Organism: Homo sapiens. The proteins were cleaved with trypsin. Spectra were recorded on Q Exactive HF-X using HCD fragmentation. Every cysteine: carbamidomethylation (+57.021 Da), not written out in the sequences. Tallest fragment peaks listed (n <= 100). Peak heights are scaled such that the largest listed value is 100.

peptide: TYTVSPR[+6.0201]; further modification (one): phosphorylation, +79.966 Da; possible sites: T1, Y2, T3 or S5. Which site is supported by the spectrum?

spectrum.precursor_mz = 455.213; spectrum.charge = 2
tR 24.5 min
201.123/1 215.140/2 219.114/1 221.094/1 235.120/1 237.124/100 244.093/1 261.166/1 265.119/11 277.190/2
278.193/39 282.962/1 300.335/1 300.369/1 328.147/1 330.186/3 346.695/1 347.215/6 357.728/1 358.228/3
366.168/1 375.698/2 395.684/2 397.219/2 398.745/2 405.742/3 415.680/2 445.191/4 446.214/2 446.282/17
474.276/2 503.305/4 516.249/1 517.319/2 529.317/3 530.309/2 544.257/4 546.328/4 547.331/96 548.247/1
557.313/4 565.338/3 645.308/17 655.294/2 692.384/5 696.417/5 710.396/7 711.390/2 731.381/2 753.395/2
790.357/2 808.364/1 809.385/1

The site is S5, and the peptide is written TYTVS[+79.9663]PR[+6.0201]. The ions b3 at 366.168, y3 at 445.191 and y4 at 544.257 fit S5 and not T3. Localization to S5 is in line with b2 at 265.119, y3 at 445.191 and y5 at 645.308; localization to Y2 is not. A modification at S5 accounts for b2 at 265.119, y3 at 445.191 and y5 at 645.308, whereas one at T1 does not.

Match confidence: 99%
Fragment assignments:
* 201.12 = TV internal
* 237.12 = a2
* 261.17 = y2-NH3
* 265.12 = b2
* 278.19 = y2
* 347.22 = y3-H3PO4
* 366.17 = b3
* 395.68 = y6-H2O²⁺
* 445.19 = y3
* 446.28 = y4-H3PO4
* 544.26 = y4
* 547.33 = y5-H3PO4
* 645.31 = y5
* 710.40 = y6-H3PO4
* 790.36 = y6-H2O
* 808.36 = y6